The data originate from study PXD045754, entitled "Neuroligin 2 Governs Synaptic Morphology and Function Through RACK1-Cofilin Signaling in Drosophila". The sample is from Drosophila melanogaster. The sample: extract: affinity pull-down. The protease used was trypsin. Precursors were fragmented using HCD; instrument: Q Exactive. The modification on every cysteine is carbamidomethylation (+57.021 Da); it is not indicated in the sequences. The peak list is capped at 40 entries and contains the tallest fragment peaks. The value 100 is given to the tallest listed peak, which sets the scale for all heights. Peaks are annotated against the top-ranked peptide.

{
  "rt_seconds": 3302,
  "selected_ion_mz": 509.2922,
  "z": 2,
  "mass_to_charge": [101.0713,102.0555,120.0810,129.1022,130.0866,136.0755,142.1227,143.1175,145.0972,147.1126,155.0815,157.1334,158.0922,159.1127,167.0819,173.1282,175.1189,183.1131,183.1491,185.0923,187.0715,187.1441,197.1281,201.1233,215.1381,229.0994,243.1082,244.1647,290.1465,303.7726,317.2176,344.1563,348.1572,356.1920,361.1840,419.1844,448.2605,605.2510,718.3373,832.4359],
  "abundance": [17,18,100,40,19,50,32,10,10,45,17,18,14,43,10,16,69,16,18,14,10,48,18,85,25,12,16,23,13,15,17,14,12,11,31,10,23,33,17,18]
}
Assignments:
y1 +K	147.11
y3 +GL	317.22
y4 +M	448.26
b2 +IT	215.14
y1-H2O	129.10
y1-NH3	130.09
b2-H2O	197.13
a2	187.14
Q immonium	101.07
Best hit: ITNQLMGLK (99%)
Formula: C44H80N12O13S
Calculated monoisotopic mass: 1016.5689 Da
Error: +1.0 ppm
Explained intensity: 25%
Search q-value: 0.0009
Source protein: 26S proteasome non-ATPase regulatory subunit 7 (Rpn8, P26270)
Organism: Drosophila melanogaster